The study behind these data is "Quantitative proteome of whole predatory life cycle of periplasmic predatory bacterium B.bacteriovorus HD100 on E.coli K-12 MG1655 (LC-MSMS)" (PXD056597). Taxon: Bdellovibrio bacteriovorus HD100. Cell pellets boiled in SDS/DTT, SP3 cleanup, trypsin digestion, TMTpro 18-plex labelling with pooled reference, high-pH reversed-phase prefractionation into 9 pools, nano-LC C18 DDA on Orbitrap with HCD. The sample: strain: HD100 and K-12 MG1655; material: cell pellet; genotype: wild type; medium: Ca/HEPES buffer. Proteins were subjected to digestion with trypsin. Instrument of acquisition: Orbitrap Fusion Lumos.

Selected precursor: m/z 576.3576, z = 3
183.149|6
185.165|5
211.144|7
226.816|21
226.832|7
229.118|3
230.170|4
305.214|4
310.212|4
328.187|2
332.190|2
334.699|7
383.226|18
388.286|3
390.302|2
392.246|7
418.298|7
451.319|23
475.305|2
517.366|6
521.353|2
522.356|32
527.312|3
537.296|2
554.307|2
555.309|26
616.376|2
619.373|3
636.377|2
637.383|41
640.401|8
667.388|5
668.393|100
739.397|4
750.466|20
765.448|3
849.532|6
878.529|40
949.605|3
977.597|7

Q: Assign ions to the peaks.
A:
internal LP-CO: 183.149
internal LP: 211.144
internal ID: 229.118
tag ion: 305.214
internal PLV: 310.212
internal VID: 328.187
b(1): 392.246
y(1): 451.319
y(2): 522.356
a(2): 527.312
b(2)-H2O: 537.296
b(2): 555.309
y(3)-H2O: 619.373
y(3): 637.383
a(3): 640.401
b(3): 668.393
y(4): 750.466
b(4): 765.448
y(5): 849.532
b(5): 878.529
a(6): 949.605
b(6): 977.597

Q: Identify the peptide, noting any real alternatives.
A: [TMTpro]-SYLPLVIDAK[TMTpro] - 99%